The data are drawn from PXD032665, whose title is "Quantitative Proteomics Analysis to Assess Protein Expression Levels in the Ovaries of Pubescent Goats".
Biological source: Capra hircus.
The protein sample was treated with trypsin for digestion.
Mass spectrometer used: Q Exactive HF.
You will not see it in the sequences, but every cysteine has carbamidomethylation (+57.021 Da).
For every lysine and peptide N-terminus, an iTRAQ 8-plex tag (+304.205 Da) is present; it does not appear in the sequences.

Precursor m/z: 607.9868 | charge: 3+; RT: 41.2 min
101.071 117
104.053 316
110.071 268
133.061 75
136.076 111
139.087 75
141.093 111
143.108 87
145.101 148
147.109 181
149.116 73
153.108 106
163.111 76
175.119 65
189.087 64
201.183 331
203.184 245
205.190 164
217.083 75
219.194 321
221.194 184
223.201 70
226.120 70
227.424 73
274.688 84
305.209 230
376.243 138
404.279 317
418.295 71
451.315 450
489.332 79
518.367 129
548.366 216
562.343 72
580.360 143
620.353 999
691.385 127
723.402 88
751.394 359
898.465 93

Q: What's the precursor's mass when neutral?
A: Mass (neutral) 1820.939 Da, computed as (m/z − 1.00728) × 3.

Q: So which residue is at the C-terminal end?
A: Lysine, i.e. K.

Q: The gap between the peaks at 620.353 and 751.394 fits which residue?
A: The distance between the peaks is 131.041, which fits the residue mass of methionine (M), 131.040.

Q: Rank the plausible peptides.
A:
1. VTDMFTDQEK (0.99)

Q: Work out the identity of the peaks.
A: 620.353 b3 | 451.315 y1 | 751.394 b4 | 404.279 b1 | 104.053 Imm-M | 305.209 whole tag | 580.360 y2 | 691.385 y3-NH3 | 101.071 Imm-Q | 898.465 b5 | 723.402 a4 | 217.083 int. TD | 562.343 y2-H2O | 189.087 int. TD-CO

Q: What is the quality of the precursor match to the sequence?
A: theoretical_mz=607.9886; error=-3.0 ppm.

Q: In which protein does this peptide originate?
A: Coiled-coil domain containing 90B (CCDC90B, A0A452FRW3), residues 179 to 188 (not unique: other genes encoding it, 1).

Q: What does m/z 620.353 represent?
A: The ion at m/z 620.353 is b3, corresponding to the first 3 residues (VTD), charge 1+.